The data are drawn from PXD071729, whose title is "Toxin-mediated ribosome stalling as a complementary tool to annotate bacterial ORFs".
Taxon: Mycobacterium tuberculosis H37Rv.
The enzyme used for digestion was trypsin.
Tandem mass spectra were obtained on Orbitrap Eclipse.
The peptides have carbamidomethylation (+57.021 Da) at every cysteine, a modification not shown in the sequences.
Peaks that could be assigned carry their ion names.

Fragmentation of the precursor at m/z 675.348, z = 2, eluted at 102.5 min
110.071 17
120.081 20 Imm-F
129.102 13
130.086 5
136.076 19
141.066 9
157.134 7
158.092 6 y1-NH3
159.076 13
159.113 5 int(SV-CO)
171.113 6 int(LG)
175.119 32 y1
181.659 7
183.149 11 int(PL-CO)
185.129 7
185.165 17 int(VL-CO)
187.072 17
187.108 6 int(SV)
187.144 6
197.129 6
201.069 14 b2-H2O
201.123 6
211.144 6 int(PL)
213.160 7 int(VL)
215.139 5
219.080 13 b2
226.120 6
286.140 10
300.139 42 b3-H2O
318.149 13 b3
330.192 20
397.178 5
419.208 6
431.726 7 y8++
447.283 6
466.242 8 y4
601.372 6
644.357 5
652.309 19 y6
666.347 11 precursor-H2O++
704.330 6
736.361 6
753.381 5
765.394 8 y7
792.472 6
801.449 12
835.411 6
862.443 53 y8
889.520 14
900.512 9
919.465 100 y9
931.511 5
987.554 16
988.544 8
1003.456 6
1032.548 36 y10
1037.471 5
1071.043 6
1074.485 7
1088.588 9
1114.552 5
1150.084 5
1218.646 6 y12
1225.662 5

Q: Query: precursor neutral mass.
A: 1348.681 Da. Working: subtract the proton mass 1.00728 from the m/z, then multiply by 2.

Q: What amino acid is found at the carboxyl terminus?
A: Arginine, written R.

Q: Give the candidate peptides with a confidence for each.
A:
  MSVLGPLGESFGR: 99%
Likely interfering peptide: GEVIASTFDRPPSDHTSVAELAIER (4+), giving b2 187.072, b3 286.140, y5 601.372, y7 801.449, y8 900.512, y9 987.554, y11 1225.662